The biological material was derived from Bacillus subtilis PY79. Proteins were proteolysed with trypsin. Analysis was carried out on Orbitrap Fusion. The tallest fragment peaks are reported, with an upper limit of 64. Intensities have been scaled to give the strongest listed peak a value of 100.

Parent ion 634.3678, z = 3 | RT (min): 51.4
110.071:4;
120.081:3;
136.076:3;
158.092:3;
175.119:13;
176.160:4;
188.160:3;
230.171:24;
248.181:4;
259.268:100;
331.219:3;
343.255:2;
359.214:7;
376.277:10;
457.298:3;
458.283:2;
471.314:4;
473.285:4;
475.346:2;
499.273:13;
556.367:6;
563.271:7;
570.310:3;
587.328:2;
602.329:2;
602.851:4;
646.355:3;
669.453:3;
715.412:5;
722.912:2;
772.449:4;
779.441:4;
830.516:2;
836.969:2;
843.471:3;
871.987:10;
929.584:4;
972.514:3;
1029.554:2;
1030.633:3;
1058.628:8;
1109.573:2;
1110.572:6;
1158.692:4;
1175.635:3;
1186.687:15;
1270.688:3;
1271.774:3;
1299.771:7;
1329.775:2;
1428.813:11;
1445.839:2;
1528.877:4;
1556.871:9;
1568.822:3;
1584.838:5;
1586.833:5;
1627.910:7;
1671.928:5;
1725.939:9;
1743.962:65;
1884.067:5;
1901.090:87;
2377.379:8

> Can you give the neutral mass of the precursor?
A neutral mass of 1900.082 Da follows from (m/z − 1.00728) × 3.

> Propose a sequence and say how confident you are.
  (tmt)-EVNK(tmt)EQIEQAVR	99%

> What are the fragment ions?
{"175.119": "y1", "473.285": "y4", "602.329": "y5", "715.412": "y6", "843.471": "y7", "972.514": "y8", "1329.775": "y9", "359.214": "b1", "458.283": "b2", "929.584": "b4", "1058.628": "b5", "1186.687": "b6", "1299.771": "b7", "1428.813": "b8", "1556.871": "b9", "1627.910": "b10", "158.092": "y1-NH3", "331.219": "a1", "1030.633": "a5", "1158.692": "a6", "1271.774": "a7", "1528.877": "a9", "1901.090": "p", "230.171": "cleaved tag"}

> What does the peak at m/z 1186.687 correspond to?
The peak at m/z 1186.687 is b6: the first 6 residues (EVNKEQ), charge 1+.

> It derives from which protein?
GTP cyclohydrolase 1 (folE, P19465), residues 3 to 14.

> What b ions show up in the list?
b1, b2, b4, b5, b6, b7, b8, b9 and b10.